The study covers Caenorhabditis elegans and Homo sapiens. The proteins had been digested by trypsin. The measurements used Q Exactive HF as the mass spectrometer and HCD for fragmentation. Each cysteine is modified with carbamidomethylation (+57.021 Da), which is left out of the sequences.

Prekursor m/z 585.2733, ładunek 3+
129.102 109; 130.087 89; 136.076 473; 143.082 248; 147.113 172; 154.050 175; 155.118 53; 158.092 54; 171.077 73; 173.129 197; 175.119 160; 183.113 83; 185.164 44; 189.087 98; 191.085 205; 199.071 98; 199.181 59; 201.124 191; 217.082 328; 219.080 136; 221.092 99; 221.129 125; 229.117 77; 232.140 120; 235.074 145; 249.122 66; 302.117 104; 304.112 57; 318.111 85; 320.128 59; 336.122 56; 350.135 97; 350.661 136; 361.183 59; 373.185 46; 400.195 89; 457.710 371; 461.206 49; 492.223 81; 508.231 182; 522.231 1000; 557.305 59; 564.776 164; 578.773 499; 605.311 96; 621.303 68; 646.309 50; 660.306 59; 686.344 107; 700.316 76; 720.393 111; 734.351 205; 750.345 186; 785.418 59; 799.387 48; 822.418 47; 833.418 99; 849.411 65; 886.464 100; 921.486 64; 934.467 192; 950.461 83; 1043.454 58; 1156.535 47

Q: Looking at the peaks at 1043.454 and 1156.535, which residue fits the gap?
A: Observed 113.081, residue mass 113.084, matched to leucine or isoleucine (L/I).

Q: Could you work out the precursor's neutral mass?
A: 1752.798 Da; that is (m/z − 1.00728) times 3.

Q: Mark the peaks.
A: 400.195 [b3], 700.316 [b5], 350.661 [b5++], 799.387 [b6], 457.710 [b7++], 1043.454 [b8], 522.231 [b8++], 1156.535 [b9], 578.773 [b9++], 660.306 [b10++], 217.082 [y2-H2O], 304.112 [y3-H2O], 136.076 [immonium Y]

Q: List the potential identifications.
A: NREYHVDELYISES - very high
Another precursor seems to contribute: SM(ox)TVEIMEGR [z=2] - 175.119 [y1], 232.140 [y2], 235.074 [b2], 336.122 [b3], 361.183 [y3], 492.223 [y4], 605.311 [y5], 734.351 [y6], 833.418 [y7], 934.467 [y8]